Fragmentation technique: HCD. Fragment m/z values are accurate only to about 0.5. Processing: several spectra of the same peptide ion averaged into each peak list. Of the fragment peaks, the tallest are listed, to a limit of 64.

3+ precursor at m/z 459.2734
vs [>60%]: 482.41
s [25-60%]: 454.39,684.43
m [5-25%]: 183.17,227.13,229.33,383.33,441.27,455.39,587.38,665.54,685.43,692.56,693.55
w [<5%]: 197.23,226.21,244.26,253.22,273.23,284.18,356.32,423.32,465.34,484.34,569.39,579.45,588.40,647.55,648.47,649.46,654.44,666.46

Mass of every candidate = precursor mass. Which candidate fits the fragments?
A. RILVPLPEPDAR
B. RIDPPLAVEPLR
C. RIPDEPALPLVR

Answer: A

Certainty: high, 99%
Identified fragments: 383.33 is b3; 441.27 is y4-NH3; 454.39 is a4; 465.34 is b4-NH3; 482.41 is b4; 569.39 is y5-H2O; 579.45 is b5; 587.38 is y5; 588.40 is y5 iso1; 684.43 is y6; 685.43 is y6 iso1; 692.56 is b6; 693.55 is b6 iso1